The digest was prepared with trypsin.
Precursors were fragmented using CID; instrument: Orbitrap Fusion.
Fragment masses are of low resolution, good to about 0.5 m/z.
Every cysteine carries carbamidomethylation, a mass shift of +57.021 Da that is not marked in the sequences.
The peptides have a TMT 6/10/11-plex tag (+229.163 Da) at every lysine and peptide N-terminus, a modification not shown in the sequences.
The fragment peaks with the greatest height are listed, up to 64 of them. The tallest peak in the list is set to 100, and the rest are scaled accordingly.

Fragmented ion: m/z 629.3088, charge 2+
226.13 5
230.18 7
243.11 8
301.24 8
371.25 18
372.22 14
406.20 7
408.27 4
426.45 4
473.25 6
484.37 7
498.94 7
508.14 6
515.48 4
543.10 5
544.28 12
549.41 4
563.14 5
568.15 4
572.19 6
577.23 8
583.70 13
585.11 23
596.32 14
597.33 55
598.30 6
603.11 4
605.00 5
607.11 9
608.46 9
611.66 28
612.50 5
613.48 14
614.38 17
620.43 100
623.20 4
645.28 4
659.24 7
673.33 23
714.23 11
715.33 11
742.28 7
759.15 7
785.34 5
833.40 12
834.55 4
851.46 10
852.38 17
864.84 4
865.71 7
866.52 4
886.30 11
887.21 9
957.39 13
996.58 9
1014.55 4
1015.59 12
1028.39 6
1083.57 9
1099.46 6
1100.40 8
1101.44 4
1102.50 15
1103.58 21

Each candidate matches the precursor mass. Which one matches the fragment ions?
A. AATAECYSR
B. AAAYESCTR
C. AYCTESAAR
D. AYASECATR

Answer: A
Series b and y, matched ions: 13 for A, 6 for B, 3 for C and 3 for D.

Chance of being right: 99%
Assigned peaks: {"b1": 301.24, "b2": 372.22, "b3": 473.25, "b4": 544.28, "y4-NH3": 568.15, "y4": 585.11, "prec-H2O^2+": 620.43, "b5": 673.33, "y5": 714.23, "y6": 785.34, "b6": 833.40, "b6 M+1": 834.55, "y7": 886.30, "y8": 957.39, "b7": 996.58, "b8": 1083.57}